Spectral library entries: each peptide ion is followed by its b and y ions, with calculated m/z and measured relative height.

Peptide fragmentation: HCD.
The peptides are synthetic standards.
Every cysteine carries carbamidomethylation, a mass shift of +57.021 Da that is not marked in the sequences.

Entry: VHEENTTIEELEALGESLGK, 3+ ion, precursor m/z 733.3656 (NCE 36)
147.113; 24% y1,
159.113; 4% y3++,
204.134; 51% y2,
237.135; 22% b2,
317.218; 30% y3,
366.177; 17% b3,
404.250; 49% y4,
495.220; 12% b4,
527.246; 7% b9++,
533.293; 15% y5,
590.314; 100% y6,
591.767; 9% b10++,
609.263; 18% b5,
648.309; 4% b11++,
703.398; 44% y7,
710.310; 17% b6,
774.436; 46% y8,
811.358; 35% b7,
903.478; 38% y9,
924.442; 28% b8,
1016.562; 13% y10,
1053.485; 34% b9,
1145.605; 8% y11,
1182.527; 43% b10,
1274.647; 6% y12,
1295.611; 7% b11,
1703.870; 3% y16

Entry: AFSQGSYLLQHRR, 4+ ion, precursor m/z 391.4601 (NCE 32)
175.119; 37% y1,
219.113; 22% b2,
234.643; 3% y3++,
298.672; 9% y4++,
355.214; 67% y5++,
411.756; 100% y6++,
468.279; 3% y3,
493.288; 72% y7++,
536.804; 22% y8++,
565.315; 49% y9++,
596.338; 4% y4,
629.344; 5% y10++,
672.860; 10% y11++,
709.422; 3% y5

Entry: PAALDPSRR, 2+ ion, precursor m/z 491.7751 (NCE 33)
169.097; 50% b2,
175.119; 96% y1,
240.134; 51% b3,
258.156; 62% y4++,
353.218; 11% b4,
407.730; 12% y7++,
443.249; 16% y8++,
468.245; 82% b5,
515.305; 100% y4,
630.332; 13% y5,
808.431; 11% b8,
814.453; 8% y7

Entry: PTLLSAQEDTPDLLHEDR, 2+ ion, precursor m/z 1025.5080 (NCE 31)
175.119; 37% y1,
199.108; 45% b2,
290.146; 12% y2,
312.192; 100% b3,
419.188; 33% y3,
425.276; 41% b4,
512.308; 11% b5,
556.247; 63% y4,
583.345; 7% b6,
669.331; 24% y5,
782.416; 68% y6,
840.446; 10% b8,
926.458; 10% y16++,
955.473; 14% b9,
994.495; 97% y8,
1095.543; 87% y9,
1210.570; 48% y10,
1339.612; 56% y11,
1467.671; 34% y12,
1538.708; 50% y13,
1625.740; 65% y14,
1738.824; 12% y15

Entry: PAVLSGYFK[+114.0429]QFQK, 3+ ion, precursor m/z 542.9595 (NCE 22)
147.113; 81% y1,
169.097; 51% b2,
268.166; 42% b3,
275.171; 25% y2,
381.250; 25% b4,
396.722; 34% y5++,
422.240; 40% y3,
468.282; 16% b5,
470.256; 93% y6++,
525.303; 50% b6,
539.290; 17% b9++,
550.298; 83% y4,
551.788; 18% y7++,
580.298; 12% y8++,
603.319; 17% b10++,
623.814; 42% y9++,
676.854; 15% b11++,
680.356; 53% y10++,
688.366; 100% b7,
729.891; 99% y11++,
740.883; 45% b12++,
765.409; 62% y12++,
792.436; 72% y5,
835.435; 32% b8,
939.505; 38% y6,
1077.573; 4% b9,
1159.589; 4% y8,
1246.621; 5% y9

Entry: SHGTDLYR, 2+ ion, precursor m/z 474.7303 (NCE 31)
175.119; 11% y1,
225.098; 70% b2,
282.120; 6% b3,
338.182; 2% y2,
431.214; 39% y7++,
451.266; 20% y3,
498.194; 3% b5,
566.293; 5% y4,
611.278; 2% b6,
667.341; 10% y5,
724.362; 100% y6

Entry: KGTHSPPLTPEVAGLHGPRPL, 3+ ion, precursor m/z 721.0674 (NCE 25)
338.698; 25% y6++,
423.751; 25% y8++,
460.253; 50% b9++,
508.804; 25% y10++,
511.262; 50% b5,
539.330; 75% y5,
573.301; 50% b11++,
621.851; 100% y12++,
622.835; 50% b12++,
658.354; 50% b13++,
676.389; 75% y6,
686.865; 50% b14++,
811.936; 50% b16++,
825.970; 100% y16++,
846.494; 50% y8,
917.532; 50% y9,
919.500; 50% b9

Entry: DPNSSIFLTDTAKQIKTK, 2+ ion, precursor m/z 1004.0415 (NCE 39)
147.113; 34% y1,
213.087; 100% b2,
248.160; 74% y2,
327.130; 98% b3,
376.255; 58% y3,
414.162; 56% b4,
489.340; 44% y4,
501.194; 48% b5,
614.278; 38% b6,
617.398; 42% y5,
745.493; 50% y6,
917.578; 52% y8,
1032.605; 28% y9,
1133.652; 88% y10,
1246.737; 38% y11,
1393.805; 46% y12

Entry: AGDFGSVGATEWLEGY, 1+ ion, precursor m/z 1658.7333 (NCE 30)
182.081; 5% y1,
244.093; 14% b3,
368.145; 14% y3,
448.183; 40% b5,
481.229; 25% y4,
535.215; 40% b6,
634.283; 85% b7,
667.309; 45% y5,
691.305; 48% b8,
762.342; 86% b9,
796.351; 11% y6,
863.389; 52% b10,
897.399; 21% y7,
968.436; 7% y8,
992.432; 100% b11,
1025.457; 37% y9,
1124.526; 12% y10,
1178.511; 81% b12,
1291.595; 85% b13,
1420.638; 41% b14,
1477.659; 14% b15

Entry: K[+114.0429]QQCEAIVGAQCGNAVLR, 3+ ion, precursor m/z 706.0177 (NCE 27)
175.119; 12% y1,
288.203; 17% y2,
371.204; 6% b2,
387.271; 12% y3,
394.671; 5% b5++,
395.205; 5% y7++,
430.190; 26% b6++,
458.309; 9% y4,
459.235; 11% y8++,
486.732; 17% b7++,
494.753; 3% y9++,
499.262; 6% b3,
523.264; 5% y10++,
536.266; 5% b8++,
564.777; 15% b9++,
572.352; 8% y5,
572.798; 18% y11++,
600.296; 4% b10++,
629.373; 55% y6,
659.293; 4% b4,
664.325; 1% b11++,
744.340; 5% b12++,
788.336; 11% b5,
789.404; 83% y7,
859.373; 75% b6,
865.391; 4% b15++,
917.462; 51% y8,
937.454; 2% y17++,
971.467; 3% b17++,
972.457; 65% b7,
988.499; 26% y9,
1045.521; 100% y10,
1071.525; 23% b8,
1128.547; 8% b9,
1144.589; 30% y11,
1199.584; 8% b10,
1257.673; 2% y12,
1327.642; 2% b11

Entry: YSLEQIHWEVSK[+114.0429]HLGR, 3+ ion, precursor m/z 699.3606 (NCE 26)
232.140; 15% y2,
241.645; 6% y4++,
251.103; 54% b2,
345.224; 14% y3,
364.187; 5% b3,
406.230; 12% y6++,
455.764; 14% y7++,
482.283; 25% y4,
493.229; 9% b4,
520.286; 6% y8++,
613.325; 19% y9++,
621.288; 8% b5,
643.314; 6% b10++,
681.855; 74% y10++,
738.397; 38% y11++,
802.426; 37% y12++,
807.899; 7% b12++,
811.453; 24% y6,
866.948; 74% y13++,
871.431; 10% b7,
923.490; 100% y14++,
967.006; 90% y15++,
1039.564; 12% y8,
1225.644; 14% y9